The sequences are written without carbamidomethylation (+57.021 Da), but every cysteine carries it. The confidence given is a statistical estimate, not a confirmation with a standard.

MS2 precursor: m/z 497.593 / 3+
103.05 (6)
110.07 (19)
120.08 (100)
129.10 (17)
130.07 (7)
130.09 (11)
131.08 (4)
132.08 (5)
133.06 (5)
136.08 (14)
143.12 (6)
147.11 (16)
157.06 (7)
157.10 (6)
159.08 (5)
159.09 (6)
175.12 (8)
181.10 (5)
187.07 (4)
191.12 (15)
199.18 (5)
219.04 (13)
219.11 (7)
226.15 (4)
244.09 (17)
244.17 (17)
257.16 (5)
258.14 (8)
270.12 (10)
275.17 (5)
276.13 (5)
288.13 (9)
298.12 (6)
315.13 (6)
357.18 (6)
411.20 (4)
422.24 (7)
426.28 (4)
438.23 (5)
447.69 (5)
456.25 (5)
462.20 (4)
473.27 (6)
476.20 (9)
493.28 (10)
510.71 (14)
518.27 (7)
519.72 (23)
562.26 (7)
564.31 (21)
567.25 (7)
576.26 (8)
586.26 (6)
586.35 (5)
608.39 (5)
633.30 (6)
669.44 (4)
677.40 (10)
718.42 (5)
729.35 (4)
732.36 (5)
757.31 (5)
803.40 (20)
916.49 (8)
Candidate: FADQLIAVDHYAK
Posterior probability: 99%
Formula: C69H103N17O20
Explained intensity: 42%
Bond coverage: 8 of 12
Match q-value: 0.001
Source protein: Spectrin alpha chain, non-erythrocytic 1 (Sptan1, P16546)
Location: 1507-1519
Organism: Mus musculus
Neutral mass: 1489.757 Da
Termini: one end was not made by the enzyme
Stretches of unproven order: F1-A2, D3-Q4, H10-A12
Interpreted peaks: 110.07 (imm(H)) | 120.08 (imm(F)) | 129.10 (y1-H2O) | 130.09 (y1-NH3) | 136.08 (imm(Y)) | 147.11 (y1) | 191.12 (a2) | 219.11 (b2) | 315.13 (internal ADQ) | 357.18 (internal DQL) | 462.20 (b4) | 518.27 (y4) | 633.30 (y5) | 732.36 (y6) | 803.40 (y7) | 916.49 (y8)

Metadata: Sample: Mus musculus. The sample: genotype: wild type. Protease used: trypsin. Precursors were fragmented using HCD; instrument: Q Exactive Plus.